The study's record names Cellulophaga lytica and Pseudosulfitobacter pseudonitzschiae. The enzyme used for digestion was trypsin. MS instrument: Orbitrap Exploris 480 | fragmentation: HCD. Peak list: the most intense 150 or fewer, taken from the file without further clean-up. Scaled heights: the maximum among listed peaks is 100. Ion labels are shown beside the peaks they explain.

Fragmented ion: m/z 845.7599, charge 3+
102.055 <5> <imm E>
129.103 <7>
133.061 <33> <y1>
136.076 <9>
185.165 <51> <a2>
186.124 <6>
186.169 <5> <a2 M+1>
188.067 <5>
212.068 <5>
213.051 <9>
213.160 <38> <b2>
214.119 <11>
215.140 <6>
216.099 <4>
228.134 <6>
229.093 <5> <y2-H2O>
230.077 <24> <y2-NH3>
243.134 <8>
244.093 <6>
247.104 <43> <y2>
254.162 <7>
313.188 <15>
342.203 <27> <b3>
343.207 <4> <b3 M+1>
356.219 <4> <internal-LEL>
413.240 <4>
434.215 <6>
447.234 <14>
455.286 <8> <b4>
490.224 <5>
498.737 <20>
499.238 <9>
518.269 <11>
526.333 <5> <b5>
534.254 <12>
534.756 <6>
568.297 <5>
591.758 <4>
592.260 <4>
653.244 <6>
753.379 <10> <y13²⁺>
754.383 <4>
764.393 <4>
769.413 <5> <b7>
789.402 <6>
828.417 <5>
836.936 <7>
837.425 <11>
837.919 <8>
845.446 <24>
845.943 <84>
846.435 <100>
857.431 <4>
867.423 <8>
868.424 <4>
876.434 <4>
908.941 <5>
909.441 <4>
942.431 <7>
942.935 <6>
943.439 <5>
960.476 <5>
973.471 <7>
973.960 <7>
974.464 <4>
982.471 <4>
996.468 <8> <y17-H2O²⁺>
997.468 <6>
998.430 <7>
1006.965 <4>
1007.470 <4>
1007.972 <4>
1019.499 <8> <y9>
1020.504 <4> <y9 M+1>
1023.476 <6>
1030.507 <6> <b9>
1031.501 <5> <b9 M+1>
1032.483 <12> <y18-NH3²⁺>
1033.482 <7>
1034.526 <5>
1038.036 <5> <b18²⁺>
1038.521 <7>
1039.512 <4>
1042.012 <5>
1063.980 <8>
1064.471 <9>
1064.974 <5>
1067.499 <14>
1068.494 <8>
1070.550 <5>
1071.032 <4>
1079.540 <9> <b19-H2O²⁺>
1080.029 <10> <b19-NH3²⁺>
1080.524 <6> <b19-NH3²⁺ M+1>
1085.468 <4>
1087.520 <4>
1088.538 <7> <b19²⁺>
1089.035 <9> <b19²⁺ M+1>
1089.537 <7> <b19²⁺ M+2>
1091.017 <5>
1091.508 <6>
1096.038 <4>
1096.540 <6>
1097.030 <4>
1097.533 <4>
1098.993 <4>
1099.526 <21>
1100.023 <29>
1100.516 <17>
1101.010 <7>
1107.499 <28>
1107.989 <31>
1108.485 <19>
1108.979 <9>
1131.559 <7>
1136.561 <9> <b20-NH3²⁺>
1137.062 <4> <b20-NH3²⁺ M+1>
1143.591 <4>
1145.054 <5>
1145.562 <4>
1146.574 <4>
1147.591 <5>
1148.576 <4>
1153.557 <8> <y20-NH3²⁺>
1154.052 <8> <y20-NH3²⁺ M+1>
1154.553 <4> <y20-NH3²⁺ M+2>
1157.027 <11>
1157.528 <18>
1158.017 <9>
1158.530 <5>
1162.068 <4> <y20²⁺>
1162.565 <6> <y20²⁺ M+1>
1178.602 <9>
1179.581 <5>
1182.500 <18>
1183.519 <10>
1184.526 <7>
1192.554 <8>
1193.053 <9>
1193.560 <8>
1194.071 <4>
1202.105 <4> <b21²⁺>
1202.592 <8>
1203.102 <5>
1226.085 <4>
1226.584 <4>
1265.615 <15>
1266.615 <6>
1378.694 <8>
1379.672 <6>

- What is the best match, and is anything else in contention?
  1. VLELANENFKDKDLETTNTLNN (99%)
Likely interfering peptide: NVVISGSGNVAQFAAEK (2+, m/z 845.94): b2 214.119, b3 313.188, y7 764.393, b9 828.417, y10 1034.526, y13 1265.615, y14 1378.694